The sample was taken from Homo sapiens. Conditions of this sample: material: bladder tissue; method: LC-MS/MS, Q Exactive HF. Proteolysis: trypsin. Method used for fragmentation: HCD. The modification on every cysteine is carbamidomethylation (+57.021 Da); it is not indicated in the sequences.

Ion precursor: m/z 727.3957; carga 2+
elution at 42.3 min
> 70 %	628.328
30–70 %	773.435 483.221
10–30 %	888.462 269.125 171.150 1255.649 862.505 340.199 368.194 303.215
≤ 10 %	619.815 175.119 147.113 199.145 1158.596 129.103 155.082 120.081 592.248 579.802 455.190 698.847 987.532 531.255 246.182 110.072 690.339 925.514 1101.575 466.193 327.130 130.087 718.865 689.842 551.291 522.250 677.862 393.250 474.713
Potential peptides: {"VVPGNVDPMLEKR": "99%"}
Chemical formula: C63H108N18O19S; Calculated monoisotopic mass: 1452.7759 Da; Error: +0.7 ppm; From protein: CMP-N-acetylneuraminate-beta-galactosamide-alpha-2,3-sialyltransferase 1 (ST3GAL1, Q11201); Position in protein: 123-135; Organism: Homo sapiens; Precursor neutral mass: 1452.777 Da; Order not shown by the fragments: P8-E11
Matched peaks: 175.119 y1, 303.215 y2, 773.435 y6, 888.462 y7, 987.532 y8, 1101.575 y9, 551.291 y9(2+), 1158.596 y10, 579.802 y10(2+), 1255.649 y11, 628.328 y11(2+), 677.862 y12(2+), 199.145 b2, 619.815 y11-17(2+), 171.150 a2, 155.082 int PG, 269.125 int PGN, 368.194 int VPGN, 483.221 int PGNVD